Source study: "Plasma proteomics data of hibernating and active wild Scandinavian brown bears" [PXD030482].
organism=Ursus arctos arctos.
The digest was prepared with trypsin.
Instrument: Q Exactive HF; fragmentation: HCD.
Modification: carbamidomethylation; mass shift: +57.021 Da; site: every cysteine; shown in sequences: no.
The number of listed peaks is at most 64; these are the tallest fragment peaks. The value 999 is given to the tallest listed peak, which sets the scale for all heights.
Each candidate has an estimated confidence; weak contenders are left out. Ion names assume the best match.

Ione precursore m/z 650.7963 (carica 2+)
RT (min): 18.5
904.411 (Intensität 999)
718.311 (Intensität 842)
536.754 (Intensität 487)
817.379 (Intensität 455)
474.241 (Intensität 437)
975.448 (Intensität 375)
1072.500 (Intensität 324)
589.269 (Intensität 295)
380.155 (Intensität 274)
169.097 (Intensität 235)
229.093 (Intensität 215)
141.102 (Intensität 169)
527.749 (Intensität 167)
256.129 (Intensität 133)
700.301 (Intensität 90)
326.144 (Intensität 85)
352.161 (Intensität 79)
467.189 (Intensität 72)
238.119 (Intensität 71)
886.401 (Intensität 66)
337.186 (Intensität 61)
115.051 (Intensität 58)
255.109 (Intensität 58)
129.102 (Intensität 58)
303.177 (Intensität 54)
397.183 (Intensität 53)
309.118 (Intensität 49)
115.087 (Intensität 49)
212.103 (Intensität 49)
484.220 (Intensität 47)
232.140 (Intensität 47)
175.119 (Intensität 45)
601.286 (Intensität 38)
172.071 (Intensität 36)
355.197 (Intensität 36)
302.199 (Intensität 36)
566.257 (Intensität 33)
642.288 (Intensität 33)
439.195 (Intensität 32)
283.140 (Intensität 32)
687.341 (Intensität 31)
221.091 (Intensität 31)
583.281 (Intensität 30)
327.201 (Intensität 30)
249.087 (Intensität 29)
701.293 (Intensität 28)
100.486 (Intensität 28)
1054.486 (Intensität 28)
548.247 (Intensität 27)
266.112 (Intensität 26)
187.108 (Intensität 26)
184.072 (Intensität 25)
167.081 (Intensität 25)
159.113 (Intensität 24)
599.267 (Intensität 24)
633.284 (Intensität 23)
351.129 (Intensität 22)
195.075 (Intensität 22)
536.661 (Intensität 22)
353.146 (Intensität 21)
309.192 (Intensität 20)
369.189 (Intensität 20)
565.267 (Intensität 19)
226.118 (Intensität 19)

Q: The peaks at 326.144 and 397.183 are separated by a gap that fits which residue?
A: Gap 71.039: alanine (A), residue mass 71.037.

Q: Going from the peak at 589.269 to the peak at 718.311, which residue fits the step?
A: Difference 129.042, in line with glutamate (E) (residue mass 129.043).

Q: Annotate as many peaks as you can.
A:
  175.119 y1
  232.140 y2
  303.177 y3
  474.241 y5
  589.269 y6
  718.311 y7
  817.379 y8
  904.411 y9
  975.448 y10
  1072.500 y11
  536.754 y11 2+
  115.051 b2
  229.093 b3
  326.144 b4
  397.183 b5
  484.220 b6
  583.281 b7
  700.301 y7-H2O
  886.401 y9-H2O
  1054.486 y11-H2O
  527.749 y11-H2O 2+
  309.118 b4-NH3
  380.155 b5-NH3
  467.189 b6-NH3
  566.257 b7-NH3
  369.189 a5
  642.288 precursor-NH3 2+
  141.102 int(PA-CO)
  159.113 int(SV-CO)
  169.097 int(PA)
  172.071 int(GN)
  187.108 int(SV)
  212.103 int(NP)
  238.119 int(PAS-H2O)
  256.129 int(PAS)
  283.140 int(NPA)
  355.197 int(PASV)
  599.267 int(PASVEN(deam))

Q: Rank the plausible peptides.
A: GGNPASVEN(deam)GNAGR 99%

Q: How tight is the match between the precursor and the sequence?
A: The theoretical m/z is 650.7975, which gives an error of -1.8 ppm.